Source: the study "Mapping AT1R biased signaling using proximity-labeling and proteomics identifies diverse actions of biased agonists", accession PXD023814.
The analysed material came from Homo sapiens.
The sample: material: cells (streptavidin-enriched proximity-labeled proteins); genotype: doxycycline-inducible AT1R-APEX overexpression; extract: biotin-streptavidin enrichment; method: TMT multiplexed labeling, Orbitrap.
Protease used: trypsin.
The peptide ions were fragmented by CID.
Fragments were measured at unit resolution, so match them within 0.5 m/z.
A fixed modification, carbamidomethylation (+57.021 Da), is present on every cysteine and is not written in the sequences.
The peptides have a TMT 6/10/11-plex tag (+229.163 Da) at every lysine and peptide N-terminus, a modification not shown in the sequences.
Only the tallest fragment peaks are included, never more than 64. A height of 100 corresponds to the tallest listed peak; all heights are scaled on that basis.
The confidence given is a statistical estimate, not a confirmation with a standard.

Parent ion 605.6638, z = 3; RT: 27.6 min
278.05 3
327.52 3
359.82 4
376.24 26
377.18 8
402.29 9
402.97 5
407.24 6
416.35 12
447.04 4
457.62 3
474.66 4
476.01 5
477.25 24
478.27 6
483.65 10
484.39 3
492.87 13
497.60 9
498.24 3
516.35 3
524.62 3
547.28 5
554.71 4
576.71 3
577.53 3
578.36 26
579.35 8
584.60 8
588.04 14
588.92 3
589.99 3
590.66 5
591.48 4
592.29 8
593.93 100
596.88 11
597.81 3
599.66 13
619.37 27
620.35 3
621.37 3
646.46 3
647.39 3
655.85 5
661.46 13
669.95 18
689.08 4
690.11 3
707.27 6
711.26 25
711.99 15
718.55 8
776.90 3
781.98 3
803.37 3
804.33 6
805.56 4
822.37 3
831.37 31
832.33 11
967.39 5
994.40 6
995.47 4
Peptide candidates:
- SCIAGIYNETTK (near certain)
Modified residues: only the fixed ones | Precursor mass error: +2.5 ppm | From protein: Desmoplakin (DSP, P15924) | Position in protein: 2258-2269 | Observed mass: 1813.970 Da | Termini: one end was not made by the enzyme | Order not fixed by the main ion series: S1-G5
Peak identities:
376.24 → y1+
578.36 → y3+
707.27 → y4+
492.87 → y6++
718.55 → b5+
831.37 → b6+
416.35 → b6++
994.40 → b7+
497.60 → b7++
619.37 → b9++
711.26 → b11-H2O++
477.25 → y2+ or b2+
669.95 → y10++ or b10++
599.66 → precursor-H2O+++
377.18 → y1+ isotope
579.35 → y3+ isotope
832.33 → b6+ isotope
995.47 → b7+ isotope